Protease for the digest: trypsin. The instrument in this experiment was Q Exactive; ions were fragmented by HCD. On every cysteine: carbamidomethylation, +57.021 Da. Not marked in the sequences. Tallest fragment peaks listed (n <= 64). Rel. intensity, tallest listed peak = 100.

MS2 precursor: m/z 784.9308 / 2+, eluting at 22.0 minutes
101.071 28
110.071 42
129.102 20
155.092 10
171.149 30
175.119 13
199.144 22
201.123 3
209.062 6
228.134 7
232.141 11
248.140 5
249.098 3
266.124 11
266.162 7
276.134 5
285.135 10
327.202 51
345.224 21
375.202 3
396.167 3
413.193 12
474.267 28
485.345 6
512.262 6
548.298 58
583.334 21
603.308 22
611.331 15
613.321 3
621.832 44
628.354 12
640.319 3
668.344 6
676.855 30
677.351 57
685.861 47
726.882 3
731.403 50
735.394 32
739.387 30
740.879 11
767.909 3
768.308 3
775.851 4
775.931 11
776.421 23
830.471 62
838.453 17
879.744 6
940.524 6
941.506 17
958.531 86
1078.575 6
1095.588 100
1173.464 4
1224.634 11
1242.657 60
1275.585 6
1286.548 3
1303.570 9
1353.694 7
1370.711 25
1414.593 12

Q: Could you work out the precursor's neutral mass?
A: A neutral mass of 1567.847 Da follows from (m/z − 1.00728) × 2.

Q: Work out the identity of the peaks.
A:
175.119,y1 +R
232.141,y2 +G
345.224,y3 +L
603.308,y5 +EE
731.403,y6 +K
830.471,y7 +V
958.531,y8 +Q
1242.657,y10 +FH
621.832,y10++
1370.711,y11 +Q
685.861,y11++
735.394,y12++ +V
199.144,b2 +VV
327.202,b3 +Q
474.267,b4 +F
611.331,b5 +H
739.387,b6 +Q
838.453,b7 +V
1095.588,b9 +KE
548.298,b9++
1224.634,b10 +E
940.524,y8-H2O
941.506,y8-NH3
613.321,y10-NH3++
1353.694,y11-NH3
676.855,y11-H2O++
677.351,y11-NH3++
726.882,y12-NH3++
1078.575,b9-NH3
171.149,a2
583.334,a5
775.931,prec-H2O++
776.421,prec-NH3++
228.134,int. VQ
248.140,int. QF-CO
266.124,int. HQ
276.134,int. QF
285.135,int. FH
375.202,int. VQF
413.193,int. QFH
512.262,int. VQFH
101.071,immonium Q
110.071,immonium H

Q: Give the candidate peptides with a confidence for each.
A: VVQFHQVKEELGR [confident, 99%]